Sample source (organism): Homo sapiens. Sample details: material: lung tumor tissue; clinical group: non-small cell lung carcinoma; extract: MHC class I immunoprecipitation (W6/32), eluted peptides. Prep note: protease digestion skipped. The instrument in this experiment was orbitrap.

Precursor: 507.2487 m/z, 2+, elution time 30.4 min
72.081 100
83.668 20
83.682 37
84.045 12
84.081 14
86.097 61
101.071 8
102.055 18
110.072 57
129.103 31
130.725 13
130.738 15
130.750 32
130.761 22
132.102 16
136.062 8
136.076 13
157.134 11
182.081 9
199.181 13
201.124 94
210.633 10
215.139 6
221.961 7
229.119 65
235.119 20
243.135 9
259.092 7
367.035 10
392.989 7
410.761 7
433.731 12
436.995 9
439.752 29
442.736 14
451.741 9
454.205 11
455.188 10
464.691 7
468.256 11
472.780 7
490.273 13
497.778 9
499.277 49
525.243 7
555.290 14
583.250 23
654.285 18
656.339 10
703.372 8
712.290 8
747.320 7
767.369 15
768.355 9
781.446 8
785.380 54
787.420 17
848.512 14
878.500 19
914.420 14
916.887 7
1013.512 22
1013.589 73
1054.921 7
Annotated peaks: 132.102 -> y1 | 468.256 -> y4 | 555.290 -> y5 | 656.339 -> y6 | 785.380 -> y7 | 914.420 -> y8 | 229.119 -> b2 | 767.369 -> y7-H2O | 768.355 -> y7-NH3 | 201.124 -> a2 | 259.092 -> internal EE | 454.205 -> internal TSHQ | 455.188 -> internal ETSH | 72.081 -> V immonium | 84.045 -> E-H2O immonium | 86.097 -> L/I immonium | 101.071 -> Q immonium | 102.055 -> E immonium | 110.072 -> H immonium
Proposed peptide: VEETSHQAL
Match probability: 0.99
Mods: none; Chemical formula: C42H68N12O17; Error: +0.3 ppm; Share of listed intensity explained: 45%; Backbone bonds with an ion: 6 of 8; Observed mass: 1012.483 Da